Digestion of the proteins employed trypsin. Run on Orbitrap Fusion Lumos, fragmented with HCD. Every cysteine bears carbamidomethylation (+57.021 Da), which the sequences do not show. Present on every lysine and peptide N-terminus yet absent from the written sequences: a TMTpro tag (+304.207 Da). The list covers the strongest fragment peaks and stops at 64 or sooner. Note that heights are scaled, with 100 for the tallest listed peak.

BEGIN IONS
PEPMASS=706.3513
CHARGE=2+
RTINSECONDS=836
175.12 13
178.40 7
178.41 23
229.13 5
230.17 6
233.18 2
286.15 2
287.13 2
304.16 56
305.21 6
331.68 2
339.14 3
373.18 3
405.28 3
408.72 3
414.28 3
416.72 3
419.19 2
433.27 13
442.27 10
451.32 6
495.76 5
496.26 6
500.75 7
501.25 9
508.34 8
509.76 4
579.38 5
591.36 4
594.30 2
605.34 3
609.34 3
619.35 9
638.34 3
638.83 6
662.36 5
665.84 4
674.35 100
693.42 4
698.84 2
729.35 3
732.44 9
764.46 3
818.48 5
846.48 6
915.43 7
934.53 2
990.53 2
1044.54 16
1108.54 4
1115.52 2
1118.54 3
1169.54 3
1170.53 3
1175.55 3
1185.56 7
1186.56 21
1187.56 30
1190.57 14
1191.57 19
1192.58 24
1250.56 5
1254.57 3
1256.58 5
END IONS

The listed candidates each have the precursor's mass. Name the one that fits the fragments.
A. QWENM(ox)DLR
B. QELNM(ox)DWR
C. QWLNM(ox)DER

Choice C, QWLNM(ox)DER. Matched ions (b and y): 3 for A, 2 for B and 8 for C.

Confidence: 99%
Fragment matches: y1 (175.12); y2 (304.16); y3 (419.19); b1 (433.27); b2 (619.35); b3 (732.44); b4 (846.48); b6 (1108.54); y2-H2O (286.15); y2-NH3 (287.13); y6-CH4SO (729.35); y7-CH4SO (915.43); b6-CH4SO (1044.54); a1 (405.28); a2 (591.36); a4 (818.48); p-CH4SO++ (674.35); tag ion (305.21)